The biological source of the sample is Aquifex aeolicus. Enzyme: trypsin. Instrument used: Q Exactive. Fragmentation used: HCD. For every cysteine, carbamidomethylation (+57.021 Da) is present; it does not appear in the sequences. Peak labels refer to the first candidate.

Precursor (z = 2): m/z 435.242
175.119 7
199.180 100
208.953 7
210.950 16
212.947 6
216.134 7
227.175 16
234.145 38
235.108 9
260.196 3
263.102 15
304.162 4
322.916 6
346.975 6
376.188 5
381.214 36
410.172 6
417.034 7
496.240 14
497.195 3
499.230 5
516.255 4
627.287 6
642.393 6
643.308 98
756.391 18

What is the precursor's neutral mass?
M = (m/z − 1.00728) × 2 = 868.469 Da.

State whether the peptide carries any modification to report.
No reportable modification.

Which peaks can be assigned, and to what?
mz,ion
234.145,y2+
381.214,y3+
496.240,y4+
643.308,y5+
756.391,y6+
227.175,b2+
216.134,y2-H2O+
199.180,a2+
235.108,int FS
263.102,int FD
376.188,int IFD
410.172,int FDF

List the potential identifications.
LIFDFSK (0.99)